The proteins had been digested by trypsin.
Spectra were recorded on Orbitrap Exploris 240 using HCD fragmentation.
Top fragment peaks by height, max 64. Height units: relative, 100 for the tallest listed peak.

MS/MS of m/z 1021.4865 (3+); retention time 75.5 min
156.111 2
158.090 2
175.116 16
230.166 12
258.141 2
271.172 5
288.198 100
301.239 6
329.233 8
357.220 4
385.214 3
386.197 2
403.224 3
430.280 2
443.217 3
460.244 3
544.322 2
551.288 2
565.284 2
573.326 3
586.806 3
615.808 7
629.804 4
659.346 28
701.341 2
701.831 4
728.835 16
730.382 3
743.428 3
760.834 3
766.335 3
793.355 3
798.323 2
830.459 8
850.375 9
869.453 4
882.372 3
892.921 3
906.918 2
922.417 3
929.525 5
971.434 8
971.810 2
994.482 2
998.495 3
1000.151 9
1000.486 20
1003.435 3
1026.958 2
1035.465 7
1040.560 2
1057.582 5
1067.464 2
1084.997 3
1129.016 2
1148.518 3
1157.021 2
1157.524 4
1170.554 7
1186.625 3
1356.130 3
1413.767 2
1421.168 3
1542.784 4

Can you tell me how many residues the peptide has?
A total of 25 residues.

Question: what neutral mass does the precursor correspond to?
Result 3061.438 Da; calc: (m/z − 1.00728) × 3.

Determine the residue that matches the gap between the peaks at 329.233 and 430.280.
Between the peaks lies a gap of 101.047, matching threonine (T), for which the residue mass is 101.048.

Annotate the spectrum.
| m/z | ion |
|---|---|
| 158.09 | y1-17 |
| 175.12 | y1 |
| 230.17 | cleaved tag |
| 258.14 | int. SGI |
| 271.17 | y2-17 |
| 288.20 | y2 |
| 301.24 | a1 |
| 329.23 | b1 |
| 385.21 | y3-18 |
| 386.20 | y3-17 |
| 403.22 | y3 |
| 430.28 | b2 |
| 443.22 | y4-17 |
| 460.24 | y4 |
| 544.32 | b3 |
| 565.28 | b8^2 |
| 573.33 | y5 |
| 629.80 | b9^2 |
| 659.35 | b4 |
| 730.38 | b5 |
| 743.43 | y7 |
| 760.83 | b11^2 |
| 830.46 | y8 |
| 869.45 | b6-17 |
| 882.37 | b13^2 |
| 929.53 | y9 |
| 998.50 | b7-17 |
| 1000.15 | p-64^3 |
| 1000.49 | p-64^3 iso1 |
| 1003.44 | b15^2 |
| 1040.56 | y10-17 |
| 1057.58 | y10 |
| 1067.46 | b16^2 |
| 1186.63 | y11 |
| 1542.78 | y14 |

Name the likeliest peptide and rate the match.
(+229.16)-VTNDARENEM(+15.99)DENLEQVSGIIGN(+0.98)LR 0.99

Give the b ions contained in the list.
b1, b2, b3, b4, b5, b8, b9, b11, b13, b15 and b16.

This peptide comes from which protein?
Synaptosomal-associated protein 25 (Snap25, P60879), residues 137 to 161.

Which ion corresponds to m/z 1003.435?
The ion observed at m/z 1003.435 is b15^2. It represents the first 15 residues (VTNDARENEMDENLE), charge 2+.